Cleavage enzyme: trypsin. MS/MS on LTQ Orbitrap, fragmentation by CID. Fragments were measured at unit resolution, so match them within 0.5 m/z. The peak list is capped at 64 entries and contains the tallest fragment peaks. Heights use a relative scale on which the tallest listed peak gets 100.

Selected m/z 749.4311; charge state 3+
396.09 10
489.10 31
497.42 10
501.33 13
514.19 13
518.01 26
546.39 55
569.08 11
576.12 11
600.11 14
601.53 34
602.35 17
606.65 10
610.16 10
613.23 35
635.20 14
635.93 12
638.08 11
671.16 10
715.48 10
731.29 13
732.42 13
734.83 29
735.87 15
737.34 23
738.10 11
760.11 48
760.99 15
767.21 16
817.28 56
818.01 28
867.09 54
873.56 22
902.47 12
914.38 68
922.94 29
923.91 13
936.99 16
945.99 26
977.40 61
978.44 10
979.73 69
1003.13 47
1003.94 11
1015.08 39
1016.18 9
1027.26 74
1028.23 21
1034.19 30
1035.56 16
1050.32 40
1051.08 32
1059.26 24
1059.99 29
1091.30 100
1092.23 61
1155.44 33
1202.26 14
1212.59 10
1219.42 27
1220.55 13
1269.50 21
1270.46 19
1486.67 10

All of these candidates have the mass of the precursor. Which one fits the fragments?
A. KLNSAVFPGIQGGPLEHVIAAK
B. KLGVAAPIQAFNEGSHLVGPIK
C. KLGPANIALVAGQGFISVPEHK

The answer is A, KLNSAVFPGIQGGPLEHVIAAK.

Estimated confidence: 99%
Peak assignments: 489.10 y9^2, 501.33 y5, 514.19 b5 or b10^2, 546.39 y11^2, 569.08 b11-H2O^2, 606.65 b12^2, 610.16 y12^2, 613.23 b6, 635.20 b13^2, 638.08 y6, 731.29 b15-H2O^2, 734.83 y15-H2O^2, 760.11 b7, 760.99 b7 isotope, 767.21 y7, 817.28 y16^2, 867.09 y17^2, 873.56 b17^2, 902.47 y18^2, 914.38 b9, 922.94 b18^2, 945.99 y19^2, 977.40 y9, 978.44 y9 isotope, 979.73 b19^2, 1003.13 y20^2, 1015.08 b20^2, 1027.26 b10, 1028.23 b10 isotope, 1034.19 y10, 1050.32 b21^2, 1059.99 y21^2, 1091.30 y11, 1092.23 y11 isotope, 1155.44 b11, 1212.59 b12, 1219.42 y12, 1220.55 y12 isotope, 1269.50 b13, 1270.46 b13 isotope, 1486.67 y15